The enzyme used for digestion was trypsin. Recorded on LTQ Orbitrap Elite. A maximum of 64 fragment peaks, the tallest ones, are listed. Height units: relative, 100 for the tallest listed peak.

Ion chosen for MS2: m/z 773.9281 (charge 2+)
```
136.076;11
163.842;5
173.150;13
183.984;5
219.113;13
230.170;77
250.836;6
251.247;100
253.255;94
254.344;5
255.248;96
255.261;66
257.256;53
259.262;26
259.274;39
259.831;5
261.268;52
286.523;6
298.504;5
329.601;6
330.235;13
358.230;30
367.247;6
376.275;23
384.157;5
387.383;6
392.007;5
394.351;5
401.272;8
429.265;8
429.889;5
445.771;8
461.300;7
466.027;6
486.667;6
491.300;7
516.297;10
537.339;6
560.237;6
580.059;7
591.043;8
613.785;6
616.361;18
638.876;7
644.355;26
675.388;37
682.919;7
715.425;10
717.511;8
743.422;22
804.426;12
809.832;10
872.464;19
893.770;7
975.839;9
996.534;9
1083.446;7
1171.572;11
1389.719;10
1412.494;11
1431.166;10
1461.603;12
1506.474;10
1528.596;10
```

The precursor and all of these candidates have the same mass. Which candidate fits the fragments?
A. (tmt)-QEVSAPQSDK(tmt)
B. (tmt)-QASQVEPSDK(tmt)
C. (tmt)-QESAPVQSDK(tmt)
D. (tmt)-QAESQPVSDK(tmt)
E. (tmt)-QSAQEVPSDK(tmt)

The answer is (tmt)-QASQVEPSDK(tmt), option B. Matches among the b and y ions: 4 for A, 11 for B, 4 for C, 5 for D and 8 for E.

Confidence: high, 99%
Fragment annotation: 230.170 -> cleaved tag, 330.235 -> a1, 358.230 -> b1, 376.275 -> y1, 401.272 -> a2, 429.265 -> b2, 491.300 -> y2, 516.297 -> b3, 616.361 -> a4, 644.355 -> b4, 675.388 -> y4, 715.425 -> a5, 743.422 -> b5, 804.426 -> y5, 872.464 -> b6, 1171.572 -> b9